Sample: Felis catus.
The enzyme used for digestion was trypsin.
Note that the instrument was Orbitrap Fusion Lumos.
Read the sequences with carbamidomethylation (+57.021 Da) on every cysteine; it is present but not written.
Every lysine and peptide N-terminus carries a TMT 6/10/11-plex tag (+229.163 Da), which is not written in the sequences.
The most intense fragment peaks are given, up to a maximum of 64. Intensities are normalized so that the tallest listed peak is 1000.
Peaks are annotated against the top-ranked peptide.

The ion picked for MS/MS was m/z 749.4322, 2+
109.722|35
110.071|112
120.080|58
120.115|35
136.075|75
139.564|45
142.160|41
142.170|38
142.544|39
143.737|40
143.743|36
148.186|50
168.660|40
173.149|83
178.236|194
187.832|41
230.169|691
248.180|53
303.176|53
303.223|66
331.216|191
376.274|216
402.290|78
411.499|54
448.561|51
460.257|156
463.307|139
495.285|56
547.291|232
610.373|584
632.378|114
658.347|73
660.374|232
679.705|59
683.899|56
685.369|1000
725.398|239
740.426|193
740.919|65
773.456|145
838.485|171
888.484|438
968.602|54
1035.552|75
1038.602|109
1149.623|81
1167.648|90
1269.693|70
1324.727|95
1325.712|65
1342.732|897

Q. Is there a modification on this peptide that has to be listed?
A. Modifications to report: none.

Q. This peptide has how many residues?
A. Number of residues: 9.

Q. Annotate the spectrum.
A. {"cleaved tag": 230.169, "y3": 610.373, "b6": 888.484, "y4": 725.398, "b4": 660.374, "b3": 547.291, "y1": 376.274, "precursor-H2O^2+": 740.426, "b1": 331.216, "y5": 838.485, "b2": 460.257, "b5": 773.456, "y2": 463.307, "a4": 632.378, "y7": 1038.602, "y8": 1167.648, "y8-H2O": 1149.623, "b7": 1035.552, "a1": 303.223, "precursor-NH3^2+": 740.919, "imm. F": 120.080}

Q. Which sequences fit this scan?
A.
- TESLIDFSK	99%

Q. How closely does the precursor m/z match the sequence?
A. Expected m/z 749.4319; deviation +0.4 ppm.

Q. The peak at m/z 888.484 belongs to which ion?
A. Peak at m/z 888.484, assigned b6: the first 6 residues (TESLID), charge 1+.

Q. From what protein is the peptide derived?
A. 3-hydroxyacyl-CoA dehydrogenase (HADH, A0ABI7YAW0), residues 200 to 208.